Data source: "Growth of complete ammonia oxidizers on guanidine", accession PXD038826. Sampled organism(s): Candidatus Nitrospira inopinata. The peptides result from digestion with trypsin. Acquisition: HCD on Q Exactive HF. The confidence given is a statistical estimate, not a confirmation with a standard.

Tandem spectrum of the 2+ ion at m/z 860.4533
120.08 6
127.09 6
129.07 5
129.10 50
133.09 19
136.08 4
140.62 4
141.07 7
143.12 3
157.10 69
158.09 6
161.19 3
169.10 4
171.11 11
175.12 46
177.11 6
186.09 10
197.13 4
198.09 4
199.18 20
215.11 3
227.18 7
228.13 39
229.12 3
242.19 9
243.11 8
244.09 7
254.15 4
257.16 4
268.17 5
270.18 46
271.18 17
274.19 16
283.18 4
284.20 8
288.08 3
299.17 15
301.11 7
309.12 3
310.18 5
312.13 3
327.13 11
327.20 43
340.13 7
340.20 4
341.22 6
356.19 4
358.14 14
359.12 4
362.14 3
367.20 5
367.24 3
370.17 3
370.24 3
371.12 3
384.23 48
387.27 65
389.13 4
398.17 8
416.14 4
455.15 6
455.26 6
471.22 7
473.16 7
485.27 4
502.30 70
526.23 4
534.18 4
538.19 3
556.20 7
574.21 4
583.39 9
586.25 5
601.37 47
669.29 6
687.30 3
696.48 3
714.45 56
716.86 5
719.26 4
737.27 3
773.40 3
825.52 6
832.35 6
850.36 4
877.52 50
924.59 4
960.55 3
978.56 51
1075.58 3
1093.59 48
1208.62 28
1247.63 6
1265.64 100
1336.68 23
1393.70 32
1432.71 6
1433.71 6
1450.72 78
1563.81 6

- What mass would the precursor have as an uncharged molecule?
  In daltons, 1718.892, from (m/z − 1.00728) × 2.

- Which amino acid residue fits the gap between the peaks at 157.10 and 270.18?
  With a residue mass of 113.08, leucine or isoleucine (L/I) matches the gap of 113.08.

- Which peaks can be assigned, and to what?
  175.12  y1
274.19  y2
387.27  y3
502.30  y4
601.37  y5
714.45  y6
877.52  y7
978.56  y8
1093.59  y9
1208.62  y10
1265.64  y11
1336.68  y12
1393.70  y13
1450.72  y14
1563.81  y15
157.10  b1
270.18  b2
327.20  b3
384.23  b4
455.26  b5
158.09  y1-17
257.16  y2-17
370.24  y3-17
485.27  y4-17
960.55  y8-18
1075.58  y9-18
1247.63  y11-18
1432.71  y14-18
716.86  y14-18^2+
773.40  y15-18^2+
129.10  a1
242.19  a2
129.07  int. GA
143.12  int. IG-28
171.11  int. IG
186.09  int. GGA
228.13  int. IGG
229.12  int. DL
243.11  int. GGAG
244.09  int. AGD
288.08  int. GDD
299.17  int. IGGA
301.11  int. GAGD
359.12  int. AGDD
389.13  int. GDDT
136.08  immonium Y
1433.71  y14-18 M+1

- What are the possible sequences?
  [+43.0058]-LIGGAGDDTYLVDLVR - strong

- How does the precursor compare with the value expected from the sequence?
  Against the calculated m/z of 860.4492, the error is +4.7 ppm.